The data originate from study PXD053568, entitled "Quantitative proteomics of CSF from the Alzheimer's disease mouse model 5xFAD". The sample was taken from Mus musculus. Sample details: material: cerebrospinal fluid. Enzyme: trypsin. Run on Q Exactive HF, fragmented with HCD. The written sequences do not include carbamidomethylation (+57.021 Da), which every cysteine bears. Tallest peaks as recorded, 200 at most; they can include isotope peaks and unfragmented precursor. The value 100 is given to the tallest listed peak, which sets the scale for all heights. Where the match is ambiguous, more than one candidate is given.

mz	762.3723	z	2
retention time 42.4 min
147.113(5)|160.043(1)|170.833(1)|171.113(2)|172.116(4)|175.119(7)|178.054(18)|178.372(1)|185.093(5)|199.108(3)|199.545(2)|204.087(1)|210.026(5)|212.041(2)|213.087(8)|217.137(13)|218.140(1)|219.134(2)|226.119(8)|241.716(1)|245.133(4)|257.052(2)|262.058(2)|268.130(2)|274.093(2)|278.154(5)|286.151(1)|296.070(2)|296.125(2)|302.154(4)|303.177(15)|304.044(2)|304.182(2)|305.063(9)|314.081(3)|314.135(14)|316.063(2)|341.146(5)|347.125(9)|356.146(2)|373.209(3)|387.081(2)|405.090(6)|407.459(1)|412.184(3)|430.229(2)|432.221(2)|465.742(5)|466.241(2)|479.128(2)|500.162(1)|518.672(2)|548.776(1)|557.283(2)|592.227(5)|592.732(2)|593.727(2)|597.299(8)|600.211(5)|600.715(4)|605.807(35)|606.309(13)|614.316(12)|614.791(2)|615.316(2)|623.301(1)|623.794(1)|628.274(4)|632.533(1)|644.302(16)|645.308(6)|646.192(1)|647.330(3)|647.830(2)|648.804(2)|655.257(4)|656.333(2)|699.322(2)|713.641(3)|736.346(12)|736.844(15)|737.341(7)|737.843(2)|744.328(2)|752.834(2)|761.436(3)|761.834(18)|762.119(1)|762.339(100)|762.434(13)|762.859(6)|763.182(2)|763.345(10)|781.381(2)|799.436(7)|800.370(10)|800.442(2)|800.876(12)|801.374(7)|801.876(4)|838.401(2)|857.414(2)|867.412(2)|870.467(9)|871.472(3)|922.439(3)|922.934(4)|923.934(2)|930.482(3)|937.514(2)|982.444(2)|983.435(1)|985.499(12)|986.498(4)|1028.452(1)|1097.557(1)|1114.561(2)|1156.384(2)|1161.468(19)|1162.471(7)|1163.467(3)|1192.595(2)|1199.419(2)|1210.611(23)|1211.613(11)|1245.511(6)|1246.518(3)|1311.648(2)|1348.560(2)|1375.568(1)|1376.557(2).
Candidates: {"DPTPQDAGKPSGPGSI": "99%"}
Modified residues: none
Explained intensity: 30%
Bonds covered: 10 of 15
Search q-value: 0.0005
Source protein: A disintegrin and metalloproteinase with thrombospondin motifs 1 (Adamts1, P97857)
Protein positions: 234-249
Specificity: one end was not made by the enzyme
Order not fixed by the main ion series: D1-P2, G8-K9, P10-S11, P13-G14, S15-I16
Fragment ions: y13^2 = 605.807, y13 = 1210.611, b14-H2O^2 = 644.302, b3 = 314.135, y13^2 13C = 606.309, y7 = 614.316, y11 = 985.499, y13 13C = 1211.613, y10 = 870.467, b2 = 213.087, y13-NH3^2 = 597.299, y9 = 799.436, int. PQD = 341.146, a2 = 185.093, y11 13C = 986.498, y14-H2O^2 = 647.330, int. PQDA = 412.184, y4 = 373.209, y10 13C = 871.472, y7 13C = 615.316, y2 = 219.134, b3-H2O = 296.125, y14^2 = 656.333, y12^2 = 557.283, y5 = 430.229, y14-H2O^2 13C = 647.830, y14 = 1311.648, y13-H2O = 1192.595, y9 13C = 800.442